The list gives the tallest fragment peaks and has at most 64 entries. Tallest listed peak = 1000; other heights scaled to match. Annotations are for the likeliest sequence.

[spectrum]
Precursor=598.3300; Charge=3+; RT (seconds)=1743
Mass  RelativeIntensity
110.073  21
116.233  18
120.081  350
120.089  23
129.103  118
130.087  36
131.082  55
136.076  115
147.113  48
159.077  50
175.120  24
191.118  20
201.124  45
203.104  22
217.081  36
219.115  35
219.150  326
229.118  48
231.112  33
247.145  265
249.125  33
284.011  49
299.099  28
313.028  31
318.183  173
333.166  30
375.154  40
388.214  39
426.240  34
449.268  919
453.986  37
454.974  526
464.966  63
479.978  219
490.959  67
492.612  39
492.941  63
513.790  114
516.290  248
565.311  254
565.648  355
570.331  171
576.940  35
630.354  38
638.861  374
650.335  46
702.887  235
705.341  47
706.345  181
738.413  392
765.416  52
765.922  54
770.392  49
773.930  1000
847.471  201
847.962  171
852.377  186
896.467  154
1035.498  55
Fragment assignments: y1 +R 175.120; y8 2+ 449.268; y9 2+ +E 513.790; y10 2+ +I 570.331; y11 2+ +H 638.861; y12 2+ +Q 702.887; y13 2+ +A 738.413; y13 3+ 492.612; y14 2+ +A 773.930; y14 3+ 516.290; y15 2+ +F 847.471; y15 3+ 565.311; b2 +VF 247.145; b3 +A 318.183; b8 896.467; y11-NH3 2+ 630.354; y14-NH3 2+ 765.416; a2 219.150; TG-CO internal 131.082; TG internal 159.077; FA-CO internal 191.118; TT internal 203.104; FA internal 219.115; immonium H 110.073; immonium F 120.081; y15 3+ 13C 565.648; y14-NH3 2+ 13C 765.922
Assignment: VFAAQHIEPRPLTTGR
How sure: 90%
Also possible: none close
Modified residues: none | Precursor error: -3.5 ppm | Matched intensity: 70% | Taxon: Homo sapiens

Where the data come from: Sampled organism(s): Homo sapiens. The experiment used HCD for fragmentation.